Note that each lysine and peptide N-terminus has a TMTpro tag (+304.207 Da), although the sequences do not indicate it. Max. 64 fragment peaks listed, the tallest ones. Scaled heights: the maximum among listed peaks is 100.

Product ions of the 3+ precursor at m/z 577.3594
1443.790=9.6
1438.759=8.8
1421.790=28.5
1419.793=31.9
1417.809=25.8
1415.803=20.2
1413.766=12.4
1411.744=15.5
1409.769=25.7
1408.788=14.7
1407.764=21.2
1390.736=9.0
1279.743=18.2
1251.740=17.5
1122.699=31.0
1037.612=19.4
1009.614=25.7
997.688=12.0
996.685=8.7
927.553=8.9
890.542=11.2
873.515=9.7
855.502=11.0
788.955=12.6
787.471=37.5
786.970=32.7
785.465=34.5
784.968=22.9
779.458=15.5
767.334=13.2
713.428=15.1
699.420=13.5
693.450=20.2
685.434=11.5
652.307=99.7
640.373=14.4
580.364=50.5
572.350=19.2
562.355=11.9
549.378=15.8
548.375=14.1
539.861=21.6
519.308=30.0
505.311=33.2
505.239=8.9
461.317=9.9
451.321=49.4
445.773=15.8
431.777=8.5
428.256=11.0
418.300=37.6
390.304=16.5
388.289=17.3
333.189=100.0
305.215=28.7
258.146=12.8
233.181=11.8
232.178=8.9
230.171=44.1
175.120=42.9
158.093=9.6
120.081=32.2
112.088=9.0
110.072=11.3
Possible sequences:
* RQLTSFIEK (fairly high, 90%)
Mods: only the fixed ones | Molecular formula: C66[13C]14H134N16[15N]4O21 | Monoisotopic mass: 1729.0384 Da | Matched intensity: 29% | From protein: Vitamin D-binding protein (Gc, P21614) | Taxon: Mus musculus | Order taken from the database: Q2-T4
Interpreted peaks:
m/z 451.321: y(1)+
m/z 580.364: y(2)+
m/z 693.450: y(3)+
m/z 927.553: y(5)+
m/z 461.317: b(1)+
m/z 890.542: b(5)+
m/z 445.773: b(5)++
m/z 1037.612: b(6)+
m/z 519.308: b(6)++
m/z 1279.743: b(8)+
m/z 640.373: b(8)++
m/z 562.355: y(2)-H2O+
m/z 1251.740: y(8)-H2O+
m/z 572.350: b(2)-NH3+
m/z 685.434: b(3)-NH3+
m/z 873.515: b(5)-NH3+
m/z 1009.614: a(6)+
m/z 112.088: Imm-R-NH3
m/z 120.081: Imm-F
m/z 305.215: tag ion
Probable co-eluting peptide: LKIDFGDSAR/3 at m/z 577.35, with y(1)+ 175.120, y(3)+ 333.189, y(5)+ 505.239, y(6)+ 652.307, y(7)+ 767.334

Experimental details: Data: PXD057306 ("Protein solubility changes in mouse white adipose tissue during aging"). This one is from Mus musculus. The sample: run type: fraction series; material: white adipose tissue; fraction: basic pH reverse phase fraction 40. The protein sample was treated with trypsin for digestion. Run on Q Exactive HF, fragmented with HCD.